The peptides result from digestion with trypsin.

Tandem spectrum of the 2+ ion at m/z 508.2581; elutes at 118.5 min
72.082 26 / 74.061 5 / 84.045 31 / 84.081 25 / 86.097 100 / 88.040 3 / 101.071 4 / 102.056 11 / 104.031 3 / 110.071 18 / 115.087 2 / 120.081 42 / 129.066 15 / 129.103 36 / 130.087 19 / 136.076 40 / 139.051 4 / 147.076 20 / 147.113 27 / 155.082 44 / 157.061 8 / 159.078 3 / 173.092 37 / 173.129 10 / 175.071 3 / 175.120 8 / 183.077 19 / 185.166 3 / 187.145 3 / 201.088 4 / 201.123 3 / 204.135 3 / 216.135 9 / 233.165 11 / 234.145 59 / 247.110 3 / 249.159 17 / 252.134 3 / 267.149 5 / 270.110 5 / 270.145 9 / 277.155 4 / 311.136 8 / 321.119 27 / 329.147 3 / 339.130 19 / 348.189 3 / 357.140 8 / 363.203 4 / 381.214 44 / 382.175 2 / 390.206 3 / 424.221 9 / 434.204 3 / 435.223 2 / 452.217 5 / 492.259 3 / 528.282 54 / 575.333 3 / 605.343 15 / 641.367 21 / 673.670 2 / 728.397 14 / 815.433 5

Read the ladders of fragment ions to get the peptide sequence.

In neutral form, the 2+ precursor at m/z 508.2581 has a mass of 1014.502 Da.

Take water plus a proton (19.018) as the start and read the y series from the C-terminus:
y1 147.113: +128.095 = K
y2 234.145: +87.032 = S
y3 381.214: +147.069 = F
y4 528.282: +147.068 = F
y5 641.367: +113.085 = L/I
y6 728.397: +87.030 = S
y7 815.433: +87.036 = S
From the last y ion up to MH+: 200.08 = maybe A + E; order not shown

What the steps support is [200.08]SSLFFSK; they leave the rest open. L stands for leucine or isoleucine, which have the same mass.

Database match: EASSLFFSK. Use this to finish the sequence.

- EA: calculated 200.080, observed 200.08
Calculated mass 1014.502 Da; observed 1014.502 Da.

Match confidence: high
Assigned peaks: 84.045 = immonium E-H2O | 84.081 = immonium K-NH3 | 86.097 = immonium L/I | 102.056 = a_1 | 120.081 = immonium F | 129.103 = y_1-H2O | 130.087 = y_1-NH3 | 147.076 = internal SS-CO | 147.113 = y_1 | 157.061 = internal SS-H2O | 159.078 = internal AS | 173.092 = a_2 | 173.129 = internal SL-CO | 175.071 = internal SS | 183.077 = b_2-H2O | 201.088 = b_2 | 201.123 = internal SL | 216.135 = y_2-H2O | 234.145 = y_2 | 270.110 = b_3-H2O | 348.189 = internal SLF | 357.140 = b_4-H2O | 363.203 = y_3-H2O | 381.214 = y_3 | 382.175 = internal FFS | 435.223 = y_8-NH3(2+) | 528.282 = y_4 | 641.367 = y_5 | 728.397 = y_6 | 815.433 = y_7